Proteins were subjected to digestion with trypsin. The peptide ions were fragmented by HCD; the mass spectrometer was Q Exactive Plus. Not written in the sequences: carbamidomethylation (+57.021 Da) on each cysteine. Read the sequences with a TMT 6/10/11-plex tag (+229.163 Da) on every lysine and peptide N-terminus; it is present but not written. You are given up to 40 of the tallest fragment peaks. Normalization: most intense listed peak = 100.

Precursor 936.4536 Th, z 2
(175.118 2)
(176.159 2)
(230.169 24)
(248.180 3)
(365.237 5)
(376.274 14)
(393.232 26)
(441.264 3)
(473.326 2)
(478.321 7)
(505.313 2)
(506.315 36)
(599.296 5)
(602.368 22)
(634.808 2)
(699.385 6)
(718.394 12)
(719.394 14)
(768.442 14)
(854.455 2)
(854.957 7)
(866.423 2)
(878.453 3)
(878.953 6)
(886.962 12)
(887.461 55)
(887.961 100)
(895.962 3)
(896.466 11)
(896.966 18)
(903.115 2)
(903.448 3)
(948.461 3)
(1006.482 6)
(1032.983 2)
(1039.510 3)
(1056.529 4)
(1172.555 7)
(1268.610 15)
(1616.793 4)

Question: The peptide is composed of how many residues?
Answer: A total of 11 residues.

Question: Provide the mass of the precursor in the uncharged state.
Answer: Computed: 1870.893 Da. Method: (m/z − 1.00728) × 2.

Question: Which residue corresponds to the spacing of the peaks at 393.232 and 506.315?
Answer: They sit 113.083 apart, and that matches leucine or isoleucine (L/I) (residue mass 113.084).

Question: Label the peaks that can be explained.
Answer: 376.274 [y1]; 505.313 [y2]; 602.368 [y3]; 866.423 [y5]; 393.232 [b1]; 506.315 [b2]; 718.394 [b4]; 1006.482 [b6]; 768.442 [y5-H3PO4]; 1056.529 [y7-H3PO4]; 1268.610 [y9-H3PO4]; 634.808 [y9-H3PO4²⁺]; 1172.555 [b8-H3PO4]; 365.237 [a1]; 478.321 [a2]; 887.461 [precursor-H3PO4²⁺]; 230.169 [intact tag]; 887.961 [precursor-H3PO4²⁺ isotope]

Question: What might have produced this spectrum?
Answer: YIPDQCPS[+79.9663]PEK
Estimated confidence: 0.99